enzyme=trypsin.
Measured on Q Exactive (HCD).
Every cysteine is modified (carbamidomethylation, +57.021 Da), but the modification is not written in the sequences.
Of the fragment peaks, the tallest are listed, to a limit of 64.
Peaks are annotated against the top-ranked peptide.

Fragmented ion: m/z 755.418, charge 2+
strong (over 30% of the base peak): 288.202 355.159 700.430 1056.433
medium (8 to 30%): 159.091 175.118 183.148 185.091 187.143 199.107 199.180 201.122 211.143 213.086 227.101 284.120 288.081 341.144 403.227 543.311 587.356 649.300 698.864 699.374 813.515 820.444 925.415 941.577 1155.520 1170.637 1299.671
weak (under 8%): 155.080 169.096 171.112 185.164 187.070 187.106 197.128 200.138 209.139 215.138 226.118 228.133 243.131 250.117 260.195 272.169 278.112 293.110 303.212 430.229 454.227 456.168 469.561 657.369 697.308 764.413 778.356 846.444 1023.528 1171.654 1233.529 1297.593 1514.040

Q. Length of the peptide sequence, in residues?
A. It has 13 residues.

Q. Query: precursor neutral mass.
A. By the relation M = (m/z − 1.00728) × 2, M is 1508.821 Da.

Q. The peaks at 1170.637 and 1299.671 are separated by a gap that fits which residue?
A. Between the peaks lies a gap of 129.034, matching glutamate (E), for which the residue mass is 129.043.

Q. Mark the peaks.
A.
175.118 → y(1)
288.202 → y(2)
403.227 → y(3)
587.356 → y(5)
700.430 → y(6)
813.515 → y(7)
941.577 → y(8)
1170.637 → y(10)
1299.671 → y(11)
698.864 → y(12)²⁺
211.143 → b(2)
454.227 → b(4)
697.308 → b(6)
183.148 → a(2)
341.144 → int. PEN
456.168 → int. PEND

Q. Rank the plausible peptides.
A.
* LPENDQILAIDLR, probability 99%

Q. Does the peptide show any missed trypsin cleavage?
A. Zero missed sites.

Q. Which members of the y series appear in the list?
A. y1, y2, y3, y5, y6, y7, y8, y10, y11 and y12.

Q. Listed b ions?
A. b2, b4 and b6.